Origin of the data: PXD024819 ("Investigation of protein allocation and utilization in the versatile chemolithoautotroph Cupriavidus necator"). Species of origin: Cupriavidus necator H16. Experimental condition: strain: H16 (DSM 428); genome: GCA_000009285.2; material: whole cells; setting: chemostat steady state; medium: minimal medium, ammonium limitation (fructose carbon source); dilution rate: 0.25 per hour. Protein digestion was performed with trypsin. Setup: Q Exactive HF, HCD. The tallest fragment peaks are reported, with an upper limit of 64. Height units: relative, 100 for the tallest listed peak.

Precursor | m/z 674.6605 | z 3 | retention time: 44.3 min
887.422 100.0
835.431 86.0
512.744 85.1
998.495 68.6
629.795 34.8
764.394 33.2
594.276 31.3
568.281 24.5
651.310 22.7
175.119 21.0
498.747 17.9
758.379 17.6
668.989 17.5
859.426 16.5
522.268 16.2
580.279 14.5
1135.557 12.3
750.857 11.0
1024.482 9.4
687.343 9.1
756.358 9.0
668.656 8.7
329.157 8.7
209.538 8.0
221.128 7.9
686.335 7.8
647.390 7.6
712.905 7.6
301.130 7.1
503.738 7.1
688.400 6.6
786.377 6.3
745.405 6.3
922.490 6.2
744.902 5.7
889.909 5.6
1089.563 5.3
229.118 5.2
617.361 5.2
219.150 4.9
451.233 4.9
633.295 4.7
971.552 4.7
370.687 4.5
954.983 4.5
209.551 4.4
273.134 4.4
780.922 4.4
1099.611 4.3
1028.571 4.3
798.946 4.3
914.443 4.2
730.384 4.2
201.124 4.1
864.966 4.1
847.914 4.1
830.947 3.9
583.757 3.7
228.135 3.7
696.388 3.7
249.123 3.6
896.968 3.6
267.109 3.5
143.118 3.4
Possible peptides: {"RGDIGSTAEHYALEAFER": 0.99}
Chemical formula: C87H132N26O30; Calculated mass: 2020.9603 Da; Intensity explained: 79%; Backbone bonds with an ion: 11 of 17; Order not fixed by the main ion series: R1-D3, I4-T7, F16-E17
Identified fragments: 175.119 [y(1)], 451.233 [y(3)], 522.268 [y(4)], 651.310 [y(5)], 764.394 [y(6)], 835.431 [y(7)], 998.495 [y(8)], 1135.557 [y(9)], 568.281 [y(9) 2+], 329.157 [b(3)], 687.343 [b(7)], 758.379 [b(8)], 887.422 [b(9)], 1024.482 [b(10)], 512.744 [b(10) 2+], 594.276 [b(11) 2+], 629.795 [b(12) 2+], 686.335 [b(13) 2+], 750.857 [b(14) 2+], 786.377 [b(15) 2+], 633.295 [y(5)-H2O], 370.687 [b(8)-H2O 2+], 503.738 [b(10)-H2O 2+], 730.384 [a(8)], 859.426 [a(9)], 668.656 [precursor-H2O 3+], 668.989 [precursor-NH3 3+], 201.124 [int. DI-CO], 229.118 [int. DI], 267.109 [int. EH], 273.134 [int. HY-CO], 301.130 [int. HY]